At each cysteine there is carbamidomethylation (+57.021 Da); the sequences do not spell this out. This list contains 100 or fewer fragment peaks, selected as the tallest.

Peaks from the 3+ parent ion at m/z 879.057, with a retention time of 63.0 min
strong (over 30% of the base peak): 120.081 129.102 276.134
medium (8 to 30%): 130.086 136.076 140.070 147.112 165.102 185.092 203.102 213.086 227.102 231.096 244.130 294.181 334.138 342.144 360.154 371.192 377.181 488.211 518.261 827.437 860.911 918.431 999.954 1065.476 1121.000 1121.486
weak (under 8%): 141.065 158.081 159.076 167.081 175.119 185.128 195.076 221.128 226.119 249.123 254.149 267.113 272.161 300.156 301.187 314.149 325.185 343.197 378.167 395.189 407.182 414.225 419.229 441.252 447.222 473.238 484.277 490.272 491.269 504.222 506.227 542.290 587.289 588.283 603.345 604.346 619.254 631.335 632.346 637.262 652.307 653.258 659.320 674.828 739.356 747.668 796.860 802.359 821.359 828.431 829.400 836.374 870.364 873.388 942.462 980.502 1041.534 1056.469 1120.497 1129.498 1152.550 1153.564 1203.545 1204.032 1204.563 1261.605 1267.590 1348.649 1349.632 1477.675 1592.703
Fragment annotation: 147.112 = y1, 294.181 = y2, 441.252 = y3, 221.128 = y3++, 542.290 = y4, 827.437 = y6, 414.225 = y6++, 942.462 = y7, 1041.534 = y8, 1261.605 = y10, 1348.649 = y11, 674.828 = y11++, 1477.675 = y12, 739.356 = y12++, 1592.703 = y13, 796.860 = y13++, 860.911 = y14++, 918.431 = y15++, 999.954 = y16++, 1065.476 = y17++, 1129.498 = y18++, 802.359 = y19+++, 231.096 = b2, 378.167 = b3, 506.227 = b4, 637.262 = b5, 129.102 = y1-H2O, 130.086 = y1-NH3, 1056.469 = y17-H2O++, 1120.497 = y18-H2O++, 1121.000 = y18-NH3++, 213.086 = b2-H2O, 360.154 = b3-H2O, 488.211 = b4-H2O, 619.254 = b5-H2O, 203.102 = a2, 873.388 = precursor-NH3+++, 244.130 = internal DK, 249.123 = internal TF, 276.134 = internal FQ, 377.181 = internal TFQ, 120.081 = immonium F, 136.076 = immonium Y
Call: ETFQMYDKDESGYVDRETFFK [99%]
Monoisotopic mass: 2634.1584 Da
Bonds covered: 17 of 20
Order taken from the database: E1-T2, G12-Y13, R16-E17

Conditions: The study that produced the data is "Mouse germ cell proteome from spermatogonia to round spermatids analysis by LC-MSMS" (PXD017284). Organism(s): Mus musculus. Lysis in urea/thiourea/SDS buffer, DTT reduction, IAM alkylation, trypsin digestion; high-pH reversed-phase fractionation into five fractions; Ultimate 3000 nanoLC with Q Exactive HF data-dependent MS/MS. The sample: material: male germ cells; time: round spermatids; fraction: fraction 1. Peptides were generated by digestion with trypsin. Instrument = Q Exactive HF; fragmentation = HCD.